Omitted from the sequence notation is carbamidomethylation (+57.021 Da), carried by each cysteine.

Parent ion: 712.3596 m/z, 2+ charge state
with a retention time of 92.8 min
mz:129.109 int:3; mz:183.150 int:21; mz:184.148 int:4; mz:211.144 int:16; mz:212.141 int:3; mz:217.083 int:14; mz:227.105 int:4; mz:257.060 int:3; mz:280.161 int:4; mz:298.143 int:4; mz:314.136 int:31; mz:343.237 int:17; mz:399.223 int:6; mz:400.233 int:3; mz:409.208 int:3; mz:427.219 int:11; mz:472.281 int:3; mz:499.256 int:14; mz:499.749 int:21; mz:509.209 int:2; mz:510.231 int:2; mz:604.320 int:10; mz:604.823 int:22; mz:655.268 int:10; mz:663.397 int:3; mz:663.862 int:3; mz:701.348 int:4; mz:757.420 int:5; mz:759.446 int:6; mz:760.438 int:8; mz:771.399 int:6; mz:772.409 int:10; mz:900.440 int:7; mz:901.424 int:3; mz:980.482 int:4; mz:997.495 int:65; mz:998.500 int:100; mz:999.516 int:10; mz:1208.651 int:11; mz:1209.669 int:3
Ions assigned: y3 (343.24), y4 (472.28), y7 (771.40), y8 (900.44), y9 (997.50), y9^2+ (499.26), y11^2+ (604.32), b2 (217.08), b3 (314.14), b4 (427.22), y9-NH3 (980.48), b4-H2O (409.21), a4 (399.22), internal-PEA (298.14), internal-PEANNE (655.27)
Proposed peptide: SEPIPEANNEPVK (99%)
PTMs: none | Chemical formula: C61H98N16O23 | Mass error: +3.9 ppm | Share of listed intensity explained: 43% | Cleavages seen: 7 of 12 | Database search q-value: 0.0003 | Residues the ladder does not order: S1-E2, A7-N9, P11-K13

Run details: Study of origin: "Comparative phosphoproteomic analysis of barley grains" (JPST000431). Sample details: organism: Hordeum vulgare; material: seed embryo; extract: phosphopeptide enrichment (HAMMOC). The protease here was trypsin. Instrument of acquisition: TripleTOF 5600.